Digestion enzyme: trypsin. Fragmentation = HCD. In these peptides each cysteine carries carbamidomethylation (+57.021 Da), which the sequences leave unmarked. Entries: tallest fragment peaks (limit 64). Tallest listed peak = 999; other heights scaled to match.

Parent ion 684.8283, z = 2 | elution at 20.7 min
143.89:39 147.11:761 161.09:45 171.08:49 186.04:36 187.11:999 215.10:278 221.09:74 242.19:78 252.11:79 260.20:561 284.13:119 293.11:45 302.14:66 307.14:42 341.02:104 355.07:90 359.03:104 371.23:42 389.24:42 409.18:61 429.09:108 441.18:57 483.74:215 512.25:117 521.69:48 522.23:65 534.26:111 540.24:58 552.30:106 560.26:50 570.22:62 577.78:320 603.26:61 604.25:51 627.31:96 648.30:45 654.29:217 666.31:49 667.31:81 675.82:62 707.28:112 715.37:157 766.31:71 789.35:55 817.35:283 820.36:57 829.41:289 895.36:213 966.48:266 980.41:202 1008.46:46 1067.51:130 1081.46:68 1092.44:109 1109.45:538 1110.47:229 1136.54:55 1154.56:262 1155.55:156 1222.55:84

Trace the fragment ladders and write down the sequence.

Precursor m/z = 684.8283, charge = 2+, neutral mass = 1367.642 Da.

With water plus a proton (19.018) as the starting point, the y ladder from the C-terminus reads:
y1 147.11: +128.09 = K
y2 260.20: +113.09 = L/I
y3 389.24: +129.04 = E
y4 552.30: +163.06 = Y
y5 715.37: +163.07 = Y
y6 829.41: +114.04 = N
y7 966.48: +137.07 = H
y8 1067.51: +101.03 = T
Between the last y ion and the whole peptide (MH+): 301.14 = an unresolved gap

b-ion series, N-terminus onward, starting at 1.007 (a proton):
b2 215.10: +214.09 = a gap consistent with D + V
b3 302.14: +87.04 = S
b5 540.24: +238.10 = a gap consistent with H + T
b6 654.29: +114.05 = N
b7 817.35: +163.06 = Y
b8 980.41: +163.06 = Y
b9 1109.45: +129.04 = E
b10 1222.55: +113.10 = L/I
The whole peptide (MH+ - H2O) lies 128.09 above the last b ion, matching K

Combined: [214.09 Da]STHNYYELK. These steps give only the mass of each gap. Leu and Ile weigh the same, so both are written L.

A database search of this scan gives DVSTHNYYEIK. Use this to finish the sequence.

214.09: DV, 214.095 by calculation
Whole peptide: calculated 1367.636 Da, measured 1367.642.

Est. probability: 0.99
Matched peaks: 147.11: y1 | 260.20: y2 | 389.24: y3 | 552.30: y4 | 715.37: y5 | 829.41: y6 | 966.48: y7 | 483.74: y7 2+ | 1067.51: y8 | 534.26: y8 2+ | 1154.56: y9 | 577.78: y9 2+ | 627.31: y10 2+ | 215.10: b2 | 302.14: b3 | 540.24: b5 | 654.29: b6 | 817.35: b7 | 409.18: b7 2+ | 980.41: b8 | 1109.45: b9 | 1222.55: b10 | 242.19: y2-H2O | 371.23: y3-H2O | 1136.54: y9-H2O | 284.13: b3-H2O | 522.23: b5-H2O | 1092.44: b9-NH3 | 603.26: b10-NH3 2+ | 187.11: a2 | 512.25: a5 | 789.35: a7 | 1081.46: a9 | 675.82: precursor-H2O 2+ | 252.11: int(HN) | 293.11: int(YE) | 441.18: int(NYY) | 570.22: int(NYYE)